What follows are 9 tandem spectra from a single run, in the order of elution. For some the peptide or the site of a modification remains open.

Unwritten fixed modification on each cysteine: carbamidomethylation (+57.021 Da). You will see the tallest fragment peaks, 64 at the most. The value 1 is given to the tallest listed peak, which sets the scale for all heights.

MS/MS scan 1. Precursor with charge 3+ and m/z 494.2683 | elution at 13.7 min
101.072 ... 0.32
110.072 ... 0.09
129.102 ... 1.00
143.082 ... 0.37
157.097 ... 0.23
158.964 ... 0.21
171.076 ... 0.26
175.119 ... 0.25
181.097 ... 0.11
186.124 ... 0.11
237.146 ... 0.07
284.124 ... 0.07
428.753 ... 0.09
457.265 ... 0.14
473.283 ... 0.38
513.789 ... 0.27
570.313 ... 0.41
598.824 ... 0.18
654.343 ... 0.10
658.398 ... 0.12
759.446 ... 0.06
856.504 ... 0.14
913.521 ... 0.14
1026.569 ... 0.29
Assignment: GVQGP[Oxidation]P[Oxidation]GPTGKP[Oxidation]GKR, moderate, 75%
Fragment ions: immonium Q 101.072; a2 129.102; int(GP[Oxidation]-CO) 143.082; b2 157.097; int(GP[Oxidation]) 171.076; y1 175.119; int(GK) 186.124; y4++ 237.146; int(GP[Oxidation]P[Oxidation]) 284.124; y8++ 428.753; y9++ 457.265; y4 473.283; y10++ 513.789; y11++ 570.313; y12++ 598.824; y13-NH3++ 654.343; y6 658.398; y7 759.446; y8 856.504; y9 913.521; y10 1026.569

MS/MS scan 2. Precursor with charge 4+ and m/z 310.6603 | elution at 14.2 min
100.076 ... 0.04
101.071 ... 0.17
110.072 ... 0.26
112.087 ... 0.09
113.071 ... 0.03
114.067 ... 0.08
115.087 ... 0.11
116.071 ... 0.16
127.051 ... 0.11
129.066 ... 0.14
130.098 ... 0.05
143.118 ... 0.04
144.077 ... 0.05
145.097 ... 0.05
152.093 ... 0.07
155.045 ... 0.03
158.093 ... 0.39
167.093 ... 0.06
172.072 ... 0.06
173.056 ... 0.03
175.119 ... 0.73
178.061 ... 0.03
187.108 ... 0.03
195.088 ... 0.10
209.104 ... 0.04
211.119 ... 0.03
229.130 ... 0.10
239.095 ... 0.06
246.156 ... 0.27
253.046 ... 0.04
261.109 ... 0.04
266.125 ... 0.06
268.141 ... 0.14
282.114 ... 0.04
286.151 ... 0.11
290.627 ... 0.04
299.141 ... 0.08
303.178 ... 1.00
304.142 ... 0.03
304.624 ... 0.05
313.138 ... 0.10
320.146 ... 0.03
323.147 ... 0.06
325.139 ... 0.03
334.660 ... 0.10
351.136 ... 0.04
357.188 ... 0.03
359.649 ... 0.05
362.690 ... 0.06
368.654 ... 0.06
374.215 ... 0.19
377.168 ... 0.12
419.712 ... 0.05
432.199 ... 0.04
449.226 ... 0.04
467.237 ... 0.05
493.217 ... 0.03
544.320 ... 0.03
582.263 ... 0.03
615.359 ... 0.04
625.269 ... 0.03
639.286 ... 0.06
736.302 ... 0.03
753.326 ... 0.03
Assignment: NGDKGH[Oxidation]AGLAGAR, moderate, 70%
Fragment ions: int(AG-CO) 101.071; immonium H 110.072; immonium R-NH3 112.087; int(AG) 129.066; a2 144.077; y3++ 152.093; b2-NH3 155.045; y1-NH3 158.093; b2 172.072; int(GD) 173.056; y1 175.119; y2-NH3 229.130; y2 246.156; y3-NH3 286.151; y3 303.178; b6-NH3++ 304.624; b6++ 313.138; y4-NH3 357.188; b8-NH3++ 368.654; y4 374.215; b8++ 377.168; y6 544.320; y7 615.359; b6 625.269; b8-NH3 736.302; b8 753.326

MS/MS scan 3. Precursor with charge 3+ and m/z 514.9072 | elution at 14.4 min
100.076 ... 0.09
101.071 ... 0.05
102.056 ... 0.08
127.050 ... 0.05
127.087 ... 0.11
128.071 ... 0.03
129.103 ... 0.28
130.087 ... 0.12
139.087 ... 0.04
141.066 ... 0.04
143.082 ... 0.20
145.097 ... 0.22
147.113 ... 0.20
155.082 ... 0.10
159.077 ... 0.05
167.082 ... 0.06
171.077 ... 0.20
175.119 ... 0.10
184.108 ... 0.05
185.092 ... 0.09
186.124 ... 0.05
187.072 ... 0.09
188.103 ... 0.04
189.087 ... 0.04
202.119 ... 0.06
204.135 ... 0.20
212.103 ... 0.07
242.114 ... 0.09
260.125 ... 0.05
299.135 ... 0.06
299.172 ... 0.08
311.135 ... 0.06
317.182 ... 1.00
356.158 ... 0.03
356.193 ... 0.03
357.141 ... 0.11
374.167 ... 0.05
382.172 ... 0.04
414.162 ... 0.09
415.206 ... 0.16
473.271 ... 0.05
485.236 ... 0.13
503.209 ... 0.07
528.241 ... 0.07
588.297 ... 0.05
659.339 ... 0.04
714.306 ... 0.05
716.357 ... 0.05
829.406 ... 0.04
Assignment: not identified

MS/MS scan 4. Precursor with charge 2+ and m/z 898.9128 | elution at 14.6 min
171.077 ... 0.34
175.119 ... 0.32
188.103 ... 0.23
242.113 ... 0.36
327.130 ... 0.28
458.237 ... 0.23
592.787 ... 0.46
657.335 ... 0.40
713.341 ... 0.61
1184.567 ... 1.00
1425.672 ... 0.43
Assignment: GDAGAP[Oxidation]GAP[Oxidation]GGKGDAGAPGER, weak, 40%
Fragment ions: int(P[Oxidation]G) 171.077; y1 175.119; int(GAP[Oxidation]) 242.113; y4 458.237; y13++ 592.787; y7 657.335; y16++ 713.341; y13 1184.567; y16 1425.672

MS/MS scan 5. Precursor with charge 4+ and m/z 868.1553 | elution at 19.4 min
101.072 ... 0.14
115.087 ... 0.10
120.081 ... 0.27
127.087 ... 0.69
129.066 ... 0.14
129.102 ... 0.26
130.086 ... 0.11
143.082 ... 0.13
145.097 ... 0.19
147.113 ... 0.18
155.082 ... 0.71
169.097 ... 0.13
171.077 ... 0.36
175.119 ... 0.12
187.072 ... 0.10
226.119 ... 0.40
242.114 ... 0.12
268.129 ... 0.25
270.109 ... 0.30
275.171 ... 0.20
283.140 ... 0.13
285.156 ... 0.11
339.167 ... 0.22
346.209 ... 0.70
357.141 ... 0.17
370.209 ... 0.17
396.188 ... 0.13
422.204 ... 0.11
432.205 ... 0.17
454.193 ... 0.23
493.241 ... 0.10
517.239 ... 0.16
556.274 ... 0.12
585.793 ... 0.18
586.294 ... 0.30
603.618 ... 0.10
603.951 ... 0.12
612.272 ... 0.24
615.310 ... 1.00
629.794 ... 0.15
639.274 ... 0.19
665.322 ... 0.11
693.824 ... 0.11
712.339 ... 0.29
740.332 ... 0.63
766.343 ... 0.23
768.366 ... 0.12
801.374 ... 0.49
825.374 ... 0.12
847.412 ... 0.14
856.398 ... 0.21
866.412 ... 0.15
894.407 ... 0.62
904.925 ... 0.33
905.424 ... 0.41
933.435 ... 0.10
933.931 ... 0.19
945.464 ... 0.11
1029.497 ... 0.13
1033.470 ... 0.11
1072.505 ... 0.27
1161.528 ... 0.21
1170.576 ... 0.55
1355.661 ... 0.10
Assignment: GAPGDRGEPGPP[Oxidation]GPAGFAGPP[Oxidation]GADGQP[Oxidation]GAKGEPGDAGAK, moderate, 65%
Fragment ions: a2 101.072; immonium F 120.081; int(PG-CO) 127.087; b2 129.066; y1-H2O 129.102; y1-NH3 130.086; int(P[Oxidation]G-CO) 143.082; y1 147.113; int(PG) 155.082; int(AP) 169.097; int(P[Oxidation]G) 171.077; int(GE) 187.072; b3 226.119; int(QP[Oxidation]) 242.114; int(GPP[Oxidation]) 268.129; int(PGD) 270.109; y3 275.171; b4 283.140; int(P[Oxidation]GPA) 339.167; y4 346.209; int(P[Oxidation]GAD) 357.141; int(P[Oxidation]GAK) 370.209; int(P[Oxidation]GPAG) 396.188; int(PGPP[Oxidation]G) 422.204; int(PP[Oxidation]GAD) 454.193; int(PP[Oxidation]GPAG) 493.241; int(P[Oxidation]GAKGE) 556.274; y13++ 585.793; y20+++ 603.618; y20+++ iso1 603.951; int(PGDRGE) 612.272; y7 615.310; b14++ 629.794; b16++ 693.824; a8 712.339; b8 740.332; y9 801.374; y19++ 856.398; a10 866.412; b10 894.407; y20++ 904.925; y20++ iso1 905.424; y21++ 933.435; y21++ iso1 933.931; b13 1161.528; y13 1170.576; y15 1355.661

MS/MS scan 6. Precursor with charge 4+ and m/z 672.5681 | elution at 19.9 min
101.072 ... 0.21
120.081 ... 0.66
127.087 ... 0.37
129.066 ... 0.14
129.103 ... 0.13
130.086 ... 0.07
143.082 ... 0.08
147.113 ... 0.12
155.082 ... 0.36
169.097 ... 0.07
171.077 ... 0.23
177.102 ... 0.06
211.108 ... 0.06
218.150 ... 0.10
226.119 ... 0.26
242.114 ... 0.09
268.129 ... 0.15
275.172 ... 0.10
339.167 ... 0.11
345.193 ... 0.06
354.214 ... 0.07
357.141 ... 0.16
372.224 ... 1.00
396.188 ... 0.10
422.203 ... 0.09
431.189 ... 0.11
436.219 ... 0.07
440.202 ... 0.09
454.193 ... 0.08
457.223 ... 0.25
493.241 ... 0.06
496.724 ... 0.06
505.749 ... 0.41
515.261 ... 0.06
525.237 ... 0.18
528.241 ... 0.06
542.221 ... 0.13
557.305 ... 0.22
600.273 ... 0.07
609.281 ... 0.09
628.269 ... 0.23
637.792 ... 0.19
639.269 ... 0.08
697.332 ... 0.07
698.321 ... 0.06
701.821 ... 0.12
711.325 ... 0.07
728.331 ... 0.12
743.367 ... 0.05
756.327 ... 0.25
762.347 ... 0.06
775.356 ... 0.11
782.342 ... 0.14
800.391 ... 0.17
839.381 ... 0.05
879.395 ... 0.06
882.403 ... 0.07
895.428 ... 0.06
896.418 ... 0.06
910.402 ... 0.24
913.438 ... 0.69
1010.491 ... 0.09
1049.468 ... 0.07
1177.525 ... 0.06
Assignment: GAP[Oxidation]GDRGEPGPP[Oxidation]GPAGFAGPP[Oxidation]GADGQPGAK, weak, 60%
Fragment ions: a2 101.072; immonium F 120.081; int(PG-CO) 127.087; b2 129.066; y1-H2O 129.103; y1-NH3 130.086; int(P[Oxidation]G-CO) 143.082; y1 147.113; int(PG) 155.082; int(PA) 169.097; int(P[Oxidation]G) 171.077; int(PP[Oxidation]) 211.108; y2 218.150; int(QP) 226.119; b3 242.114; int(GPP[Oxidation]) 268.129; y3 275.172; int(P[Oxidation]GPA) 339.167; y4-H2O 354.214; int(AP[Oxidation]GD) 357.141; y4 372.224; int(P[Oxidation]GPAG) 396.188; int(PGPP[Oxidation]G) 422.203; int(PP[Oxidation]GPA) 436.219; int(PP[Oxidation]GAD) 454.193; y10++ 457.223; int(PP[Oxidation]GPAG) 493.241; y11++ 505.749; int(P[Oxidation]GADGQ) 542.221; y6 557.305; int(P[Oxidation]GDRGE) 628.269; b14++ 637.792; b16++ 701.821; a8 728.331; y8 743.367; b8 756.327; b17++ 775.356; y9 800.391; b19++ 839.381; b20-NH3++ 879.395; a10 882.403; y10-H2O 895.428; y10-NH3 896.418; b10 910.402; y10 913.438; y11 1010.491; b13 1177.525

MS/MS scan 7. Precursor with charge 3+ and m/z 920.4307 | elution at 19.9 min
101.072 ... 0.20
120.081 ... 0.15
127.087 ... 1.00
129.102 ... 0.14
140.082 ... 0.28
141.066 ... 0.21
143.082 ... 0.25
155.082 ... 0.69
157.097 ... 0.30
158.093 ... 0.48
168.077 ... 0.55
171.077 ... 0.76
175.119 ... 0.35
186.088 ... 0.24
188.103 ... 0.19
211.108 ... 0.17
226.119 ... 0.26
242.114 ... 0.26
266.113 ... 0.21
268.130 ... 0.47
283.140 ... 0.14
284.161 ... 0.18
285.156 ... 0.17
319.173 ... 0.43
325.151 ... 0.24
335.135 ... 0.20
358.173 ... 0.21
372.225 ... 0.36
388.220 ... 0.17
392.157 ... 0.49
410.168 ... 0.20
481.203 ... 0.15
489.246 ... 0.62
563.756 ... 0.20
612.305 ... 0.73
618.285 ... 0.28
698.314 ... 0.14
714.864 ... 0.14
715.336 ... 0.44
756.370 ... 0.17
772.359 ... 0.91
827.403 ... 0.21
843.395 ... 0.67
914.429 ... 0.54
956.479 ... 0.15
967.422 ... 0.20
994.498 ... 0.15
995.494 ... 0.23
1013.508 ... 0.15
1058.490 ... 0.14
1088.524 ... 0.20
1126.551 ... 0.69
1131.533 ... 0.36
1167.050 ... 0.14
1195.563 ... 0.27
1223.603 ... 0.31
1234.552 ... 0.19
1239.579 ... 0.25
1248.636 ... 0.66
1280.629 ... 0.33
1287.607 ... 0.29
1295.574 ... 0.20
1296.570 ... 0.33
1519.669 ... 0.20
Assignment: QGPSGASGERGPP[Oxidation]GPMGPP[Oxidation]GLAGPP[Oxidation]GESGR, moderate, 65%
Fragment ions: a1 101.072; int(GP-CO) 127.087; int(P[Oxidation]G-CO) 143.082; int(GP) 155.082; a2 158.093; b2-H2O 168.077; int(P[Oxidation]G) 171.077; y1 175.119; b2 186.088; int(PP[Oxidation]) 211.108; int(AGP) 226.119; int(GPS) 242.114; b3-NH3 266.113; int(GPP[Oxidation]) 268.130; b3 283.140; int(P[Oxidation]GL) 284.161; y3 319.173; int(GPP[Oxidation]G) 325.151; y7++ 358.173; b5-NH3 410.168; b6-NH3 481.203; y13++ 612.305; y6 618.285; y7-NH3 698.314; y7 715.336; y8 772.359; y9 843.395; precursor-H2O+++ 914.429; y10 956.479; b11-NH3 967.422; y11-H2O 995.494; y11 1013.508; y12 1126.551; y24++ 1131.533; y25++ 1167.050; y26++ 1195.563; y13 1223.603; b14-NH3 1234.552; y14 1280.629; y28++ 1287.607; b17-NH3 1519.669

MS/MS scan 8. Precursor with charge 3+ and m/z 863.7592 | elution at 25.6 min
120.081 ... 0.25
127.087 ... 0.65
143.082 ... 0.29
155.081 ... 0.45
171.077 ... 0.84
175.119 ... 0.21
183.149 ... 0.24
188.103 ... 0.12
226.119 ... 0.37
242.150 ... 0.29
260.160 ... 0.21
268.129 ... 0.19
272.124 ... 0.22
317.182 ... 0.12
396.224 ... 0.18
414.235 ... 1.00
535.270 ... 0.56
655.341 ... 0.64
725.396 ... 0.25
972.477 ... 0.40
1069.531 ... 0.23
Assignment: GSDGSVGPVGPAGPIGSAGPP[Oxidation]GFP[Oxidation]GAPGP[Oxidation]K, very weak, 35%
Fragment ions: immonium F 120.081; int(GP-CO) 127.087; int(P[Oxidation]G-CO) 143.082; int(GP) 155.081; int(P[Oxidation]G) 171.077; int(GPA) 226.119; y2-H2O 242.150; y2 260.160; int(GPP[Oxidation]) 268.129; y3 317.182; y4-H2O 396.224; y4 414.235; y11++ 535.270; y7 655.341; y10 972.477; y11 1069.531

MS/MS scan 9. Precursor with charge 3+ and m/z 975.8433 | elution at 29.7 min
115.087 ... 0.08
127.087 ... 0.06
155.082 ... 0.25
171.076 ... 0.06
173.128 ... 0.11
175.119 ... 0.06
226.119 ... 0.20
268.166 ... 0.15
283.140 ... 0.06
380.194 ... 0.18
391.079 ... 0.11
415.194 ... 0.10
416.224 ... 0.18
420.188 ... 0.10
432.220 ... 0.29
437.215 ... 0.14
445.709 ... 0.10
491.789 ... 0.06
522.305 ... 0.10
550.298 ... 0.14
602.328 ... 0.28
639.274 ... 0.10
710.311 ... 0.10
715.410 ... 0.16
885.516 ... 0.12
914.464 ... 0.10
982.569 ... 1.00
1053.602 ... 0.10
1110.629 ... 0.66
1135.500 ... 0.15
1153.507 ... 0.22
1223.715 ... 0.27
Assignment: GPSGEAGTAGPP[Oxidation]GTPGPQGLLGAPGILGLP[Oxidation]GSR, very weak, 35%
Fragment ions: a2 127.087; b2 155.082; int(P[Oxidation]G) 171.076; y1 175.119; int(PQ) 226.119; int(PGI) 268.166; int(GPQ) 283.140; int(PGPQ) 380.194; y4-NH3 415.194; y4 432.220; int(PGPQG) 437.215; y10++ 491.789; int(PGPQGL) 550.298; y6 602.328; b8-H2O 639.274; b9-H2O 710.311; y7 715.410; y9 885.516; y10 982.569; y11 1053.602; y12 1110.629; b14-H2O 1135.500; b14 1153.507; y13 1223.715

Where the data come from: The sample was sourced from Homo sapiens. Human Achilles (energy storing) and anterior tibialis (positional) tendons from middle-aged and old donors were compared. Interfascicular matrix and fascicle regions were laser-captured separately for proteomics to test whether Achilles IFM is specialised and changes with ageing. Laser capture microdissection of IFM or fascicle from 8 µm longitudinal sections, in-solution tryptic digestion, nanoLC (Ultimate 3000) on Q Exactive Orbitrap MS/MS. Experimental condition: material: Achilles tendon; extract: fascicle (laser capture). The enzyme used for digestion was trypsin. Source instrument: Q Exactive.